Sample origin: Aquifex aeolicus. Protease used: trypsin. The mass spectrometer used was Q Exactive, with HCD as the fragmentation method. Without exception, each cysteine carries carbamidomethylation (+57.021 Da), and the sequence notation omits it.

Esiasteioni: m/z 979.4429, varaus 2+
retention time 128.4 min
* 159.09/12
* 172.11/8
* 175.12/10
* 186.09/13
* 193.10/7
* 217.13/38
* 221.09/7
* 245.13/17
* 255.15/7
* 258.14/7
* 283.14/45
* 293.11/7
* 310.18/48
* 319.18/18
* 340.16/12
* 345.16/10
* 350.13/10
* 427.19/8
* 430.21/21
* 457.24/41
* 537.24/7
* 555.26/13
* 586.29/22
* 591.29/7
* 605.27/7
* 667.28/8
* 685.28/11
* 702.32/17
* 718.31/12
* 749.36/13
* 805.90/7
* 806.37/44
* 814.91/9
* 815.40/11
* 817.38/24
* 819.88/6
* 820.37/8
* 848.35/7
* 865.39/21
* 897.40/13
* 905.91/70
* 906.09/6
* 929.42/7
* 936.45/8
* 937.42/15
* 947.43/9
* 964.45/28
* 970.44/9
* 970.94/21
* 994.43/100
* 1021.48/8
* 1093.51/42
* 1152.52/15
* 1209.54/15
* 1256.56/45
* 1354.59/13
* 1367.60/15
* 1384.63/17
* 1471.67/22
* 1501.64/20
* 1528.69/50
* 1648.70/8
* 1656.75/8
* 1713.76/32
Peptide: FPGQGSQYVGMGYEFYK (99%)
Modified residues: none
Molecular formula: C92H124N20O26S
Monoisotopic mass: 1956.8716 Da
Error: -0.2 ppm
Matched intensity: 84%
Cleavages seen: 15 of 16
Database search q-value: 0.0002
Protein: Malonyl CoA-acyl carrier protein transacylase (fabD, O67041)
Organism: Aquifex aeolicus
Precursor neutral mass: 1956.871 Da
Residues whose order the peaks leave open: Y16-K17
Fragment matches:
internal-GQ	186.09
internal-GY-CO	193.10
a2	217.13
internal-GY	221.09
b2	245.13
internal-PGQ	283.14
internal-YE	293.11
y2	310.18
internal-PGQG	340.16
internal-GYE	350.13
internal-PGQGS	427.19
b4	430.21
y3	457.24
internal-PGQGSQ	555.26
y4	586.29
b7	702.32
y5	749.36
y6	806.37
y14-H2O^2+	819.88
y14-NH3^2+	820.37
b8-NH3	848.35
b8	865.39
y16-NH3^2+	897.40
y16^2+	905.91
y7	937.42
b9-NH3	947.43
b9	964.45
p-H2O^2+	970.44
p-NH3^2+	970.94
y8	994.43
b10	1021.48
y9	1093.51
b11	1152.52
b12	1209.54
y10	1256.56
b13-H2O	1354.59
y11-NH3	1367.60
y11	1384.63
y12	1471.67
b14	1501.64
y13	1528.69
b15	1648.70
y14	1656.75
y15	1713.76